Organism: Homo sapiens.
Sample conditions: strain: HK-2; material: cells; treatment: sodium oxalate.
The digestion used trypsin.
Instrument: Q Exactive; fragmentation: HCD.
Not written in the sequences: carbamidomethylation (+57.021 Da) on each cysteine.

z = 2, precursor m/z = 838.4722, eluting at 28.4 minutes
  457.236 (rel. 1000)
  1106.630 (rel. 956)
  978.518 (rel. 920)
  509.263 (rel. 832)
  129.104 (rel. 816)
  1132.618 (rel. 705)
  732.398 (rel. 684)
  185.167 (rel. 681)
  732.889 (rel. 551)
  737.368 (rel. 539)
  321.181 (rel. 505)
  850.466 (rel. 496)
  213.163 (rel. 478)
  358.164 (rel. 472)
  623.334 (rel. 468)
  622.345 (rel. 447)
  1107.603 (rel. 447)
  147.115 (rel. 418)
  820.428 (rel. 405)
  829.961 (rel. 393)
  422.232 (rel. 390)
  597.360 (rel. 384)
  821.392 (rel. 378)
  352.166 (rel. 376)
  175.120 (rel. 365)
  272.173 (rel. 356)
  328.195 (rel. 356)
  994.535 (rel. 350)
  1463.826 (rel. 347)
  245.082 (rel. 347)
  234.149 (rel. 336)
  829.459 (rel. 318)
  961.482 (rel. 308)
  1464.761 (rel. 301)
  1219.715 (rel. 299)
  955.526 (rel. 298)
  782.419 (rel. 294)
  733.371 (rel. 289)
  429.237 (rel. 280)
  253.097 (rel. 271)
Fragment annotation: y1-H2O (129.104) | y1 (147.115) | a2 (185.167) | b2 (213.163) | y2 (234.149) | DE internal (245.082) | y3 (321.181) | b3 (328.195) | DEL internal (358.164) | y4 (422.232) | b4 (457.236) | y5 (509.263) | y6 (622.345) | y13^2+ (732.398) | precursor-H2O^2+ (829.459) | precursor-NH3^2+ (829.961) | y8 (850.466) | b8 (955.526) | y9 (978.518) | y10 (1106.630) | y11 (1219.715)
Hits:
#1 IVDELKQEVISTSSK (0.99)
Mods: none
Chemical formula: C72H126N18O27
Precursor mass error: +15.4 ppm
Intensity explained: 61%
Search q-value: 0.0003
From protein: Small ribosomal subunit protein RACK1 (RACK1, P63244)
Neutral mass: 1674.930 Da
Peptide ends: one end was not made by the enzyme
Order not shown by the fragments: I1-V2